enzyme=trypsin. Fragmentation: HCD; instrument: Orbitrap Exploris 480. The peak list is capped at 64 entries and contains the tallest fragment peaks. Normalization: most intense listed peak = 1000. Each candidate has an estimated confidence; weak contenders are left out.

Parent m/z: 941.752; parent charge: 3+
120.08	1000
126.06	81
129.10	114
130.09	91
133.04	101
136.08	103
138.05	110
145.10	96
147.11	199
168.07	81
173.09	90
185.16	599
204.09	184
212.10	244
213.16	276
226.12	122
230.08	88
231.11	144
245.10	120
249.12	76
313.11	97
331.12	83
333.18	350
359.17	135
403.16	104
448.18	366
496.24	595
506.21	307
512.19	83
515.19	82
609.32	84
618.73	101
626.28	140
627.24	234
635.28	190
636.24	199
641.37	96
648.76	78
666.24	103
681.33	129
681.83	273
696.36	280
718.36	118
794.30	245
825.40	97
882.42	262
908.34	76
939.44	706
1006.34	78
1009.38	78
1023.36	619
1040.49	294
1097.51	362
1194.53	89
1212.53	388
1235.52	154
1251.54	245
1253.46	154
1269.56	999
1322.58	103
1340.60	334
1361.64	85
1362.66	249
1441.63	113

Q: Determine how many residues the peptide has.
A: Residues: 27.

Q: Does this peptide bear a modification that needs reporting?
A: Yes, the following: oxidation on M6, carbamidomethylation on C7 and deamidation on N16.

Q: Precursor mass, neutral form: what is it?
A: 2822.234 Da, found by subtracting 1.00728 from the m/z and multiplying the difference by 3.

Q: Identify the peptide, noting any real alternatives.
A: VIPNFM(+15.99)C(+57.02)QGGDFTAGN(+0.98)GTGGESIYGEK
P(correct): 85%
Lower-ranked matches: anything else - 15%

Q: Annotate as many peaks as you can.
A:
F immonium: 120.08
y13: 1269.56
y9: 939.44
a2: 185.16
y4: 496.24
y12: 1212.53
y11: 1097.51
y3: 333.18
y14: 1340.60
internal-PNFM(+15.99): 506.21
y10: 1040.49
y6: 696.36
b2: 213.16
y8: 882.42
y13-18: 1251.54
internal-PNFM(+15.99)C(+57.02)Q: 794.30
internal-PN: 212.10
y1: 147.11
y13^2: 635.28
b11: 1235.52
internal-FT-18: 231.11
y13-18^2: 626.28
internal-PNF: 359.17
b6: 718.36
y1-18: 129.10
y15: 1441.63
internal-PNFM(+15.99)C(+57.02): 666.24
y14-18: 1322.58
Y immonium: 136.08
C(cam) immonium: 133.04
y7: 825.40
internal-TA-28: 145.10
y1-17: 130.09
internal-TA: 173.09
y12-18: 1194.53
internal-GGD: 230.08
y5: 609.32
internal-GN(+0.98)GT: 331.12
internal-FT: 249.12

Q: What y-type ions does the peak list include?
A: y1, y3, y4, y5, y6, y7, y8, y9, y10, y11, y12, y13, y14 and y15.

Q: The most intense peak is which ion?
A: At m/z 120.08: F immonium, corresponding to the immonium ion of phenylalanine.

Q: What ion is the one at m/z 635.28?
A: For m/z 635.28, the assignment is y13^2: the last 13 residues (GNGTGGESIYGEK), charge 2+.